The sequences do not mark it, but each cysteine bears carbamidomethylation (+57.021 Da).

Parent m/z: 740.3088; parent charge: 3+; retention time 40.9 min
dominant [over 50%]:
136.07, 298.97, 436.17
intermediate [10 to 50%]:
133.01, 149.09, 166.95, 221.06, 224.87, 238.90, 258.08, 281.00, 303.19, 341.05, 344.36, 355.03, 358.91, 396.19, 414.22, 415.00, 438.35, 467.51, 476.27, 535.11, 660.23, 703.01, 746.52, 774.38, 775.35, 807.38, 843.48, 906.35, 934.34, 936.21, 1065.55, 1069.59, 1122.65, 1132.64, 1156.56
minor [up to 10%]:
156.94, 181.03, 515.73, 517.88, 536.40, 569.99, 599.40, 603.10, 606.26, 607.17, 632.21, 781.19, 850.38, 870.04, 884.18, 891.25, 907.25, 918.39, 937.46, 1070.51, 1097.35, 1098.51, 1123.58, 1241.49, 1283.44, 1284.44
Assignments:
y3 +CEK	436.17
y4 +V	535.11
y5 +A	606.26
y7 +SN	807.38
y8 +E	936.21
y9 +E	1065.55
y10 +G	1122.65
b3 +[+42.0106]-YRN	476.27
b3^2+	238.90
b5 +PS	660.23
b6 +N	774.38
b7 +C	934.34
b8 +Y	1097.35
b10 +GE	1283.44
y2-H2O	258.08
y8-H2O	918.39
a5	632.21
a7	906.35
imm(Y)	136.07
b6 M+1	775.35
b8 M+1	1098.51
y10 M+1	1123.58
Proposed sequence: [+42.0106]-YRNPSNCYGEESNAVCEK
Chance of being right: 0.85
Alternative assignments: something unlisted (0.15)
Chemical formula: C90H135N27O35S2
Calculated monoisotopic mass: 2217.9055 Da
Cleavages seen: 11 of 17
Source protein: Alpha-2-macroglobulin (A2M, Q7SIH1)
Organism: Bos taurus
Order taken from the database: Y1-N3, P4-S5, S12-N13, C16-K18

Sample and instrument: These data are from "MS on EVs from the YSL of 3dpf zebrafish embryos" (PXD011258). Organism of origin: Danio rerio. The digest was prepared with trypsin. Setup: LTQ Orbitrap, HCD. MS2 resolution: low (0.5 m/z tolerance).